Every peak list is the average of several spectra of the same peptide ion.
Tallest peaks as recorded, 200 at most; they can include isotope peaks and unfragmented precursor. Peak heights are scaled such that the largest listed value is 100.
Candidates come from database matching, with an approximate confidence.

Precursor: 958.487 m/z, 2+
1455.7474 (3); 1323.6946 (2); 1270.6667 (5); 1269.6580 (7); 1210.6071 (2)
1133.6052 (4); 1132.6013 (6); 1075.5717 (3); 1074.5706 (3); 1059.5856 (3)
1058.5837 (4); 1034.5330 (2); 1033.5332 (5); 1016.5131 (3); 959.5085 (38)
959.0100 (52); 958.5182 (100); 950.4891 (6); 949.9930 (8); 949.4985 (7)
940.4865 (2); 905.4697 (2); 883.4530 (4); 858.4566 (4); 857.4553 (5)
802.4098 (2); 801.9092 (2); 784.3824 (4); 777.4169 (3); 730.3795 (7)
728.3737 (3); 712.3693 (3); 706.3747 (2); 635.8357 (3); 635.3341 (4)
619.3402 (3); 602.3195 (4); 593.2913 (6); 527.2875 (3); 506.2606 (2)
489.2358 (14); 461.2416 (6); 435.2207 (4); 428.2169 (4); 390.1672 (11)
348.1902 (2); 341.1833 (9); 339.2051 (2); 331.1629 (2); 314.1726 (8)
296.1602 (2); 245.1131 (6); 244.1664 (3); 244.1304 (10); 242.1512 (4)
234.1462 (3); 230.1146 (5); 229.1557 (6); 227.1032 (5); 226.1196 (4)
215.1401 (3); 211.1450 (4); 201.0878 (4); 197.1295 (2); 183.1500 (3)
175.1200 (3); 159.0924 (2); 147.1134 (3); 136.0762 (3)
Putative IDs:
- EALFWHVQQALSASNSK - confident, 99%
Molecular formula: C86H130N24O26
Theoretical neutral mass: 1914.9588 Da
Share of listed intensity explained: 27%
Protein match: Protein YhjJ (yhjJ, P37648)
Protein's organism: Escherichia coli
Peak annotations:
ion	m/z
y5-NH3	489.24
b3	314.17
y12	1269.66
b4	461.24
y11	1132.60
y6	593.29
y10	1033.53
y12 13C	1270.67
b2	201.09
b6	784.38
y4	435.22
b7	883.45
y11 13C	1133.61
y12(2+)	635.33
y2	234.15
y10-NH3	1016.51
y1	147.11
y12(2+) 13C	635.84
y13	1455.75
y13(2+)	728.37
y8	777.42
y5	506.26
y10 13C	1034.53
b3-H2O	296.16
y7	706.37
y14(2+) 13C	802.41
y3-NH3	331.16
y9	905.47
b10	1210.61
b11	1323.69
y3	348.19
imm W	159.09
y14(2+)	801.91

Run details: Sample species: Escherichia coli. The peptide ions were fragmented by HCD.